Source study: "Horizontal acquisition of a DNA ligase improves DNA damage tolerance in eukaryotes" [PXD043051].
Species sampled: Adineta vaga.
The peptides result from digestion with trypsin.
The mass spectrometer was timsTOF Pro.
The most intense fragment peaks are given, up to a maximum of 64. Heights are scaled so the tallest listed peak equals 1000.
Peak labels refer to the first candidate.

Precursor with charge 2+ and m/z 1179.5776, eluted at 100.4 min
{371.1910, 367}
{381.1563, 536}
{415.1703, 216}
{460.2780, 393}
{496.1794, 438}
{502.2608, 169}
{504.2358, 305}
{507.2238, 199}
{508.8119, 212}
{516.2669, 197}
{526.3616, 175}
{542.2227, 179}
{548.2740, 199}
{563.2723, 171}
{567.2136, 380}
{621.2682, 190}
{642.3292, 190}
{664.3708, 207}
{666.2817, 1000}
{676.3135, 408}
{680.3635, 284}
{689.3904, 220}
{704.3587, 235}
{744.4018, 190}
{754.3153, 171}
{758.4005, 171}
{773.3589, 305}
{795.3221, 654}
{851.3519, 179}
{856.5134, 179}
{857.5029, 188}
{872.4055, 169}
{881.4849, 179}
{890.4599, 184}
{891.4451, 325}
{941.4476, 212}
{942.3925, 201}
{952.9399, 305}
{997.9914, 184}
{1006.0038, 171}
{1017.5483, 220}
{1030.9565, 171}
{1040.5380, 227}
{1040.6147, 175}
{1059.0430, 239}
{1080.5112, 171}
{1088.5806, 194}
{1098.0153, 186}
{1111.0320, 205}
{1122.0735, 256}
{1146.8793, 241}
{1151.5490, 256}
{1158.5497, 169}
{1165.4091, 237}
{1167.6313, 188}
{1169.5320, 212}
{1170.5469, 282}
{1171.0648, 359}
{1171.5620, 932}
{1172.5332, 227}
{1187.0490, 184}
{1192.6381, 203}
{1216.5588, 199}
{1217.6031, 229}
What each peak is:
* 460.2780 = y4
* 890.4599 = y8
* 1088.5806 = y10 +VV
* 1122.0735 = y20 2+
* 381.1563 = b3 +DQH
* 496.1794 = b4 +D
* 567.2136 = b5 +A
* 666.2817 = b6 +V
* 795.3221 = b7 +E
* 942.3925 = b8 +F
* 1169.5320 = b10 +LN
* 758.4005 = y7-NH3
* 676.3135 = b12-H2O 2+
* 1098.0153 = b20-NH3 2+
* 1171.0648 = prec-NH3 2+
* 1171.5620 = prec-NH3 2+ isotope
Proposed peptides: {"DQHDAVEFLNTVVDSIDEALK": "high"}
Elemental formula: C102H160N26O38; Calculated mass: 2357.1387 Da; Precursor mass error: +0.8 ppm; Cleavages seen: 11 of 20; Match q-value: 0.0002; Measured neutral mass: 2357.141 Da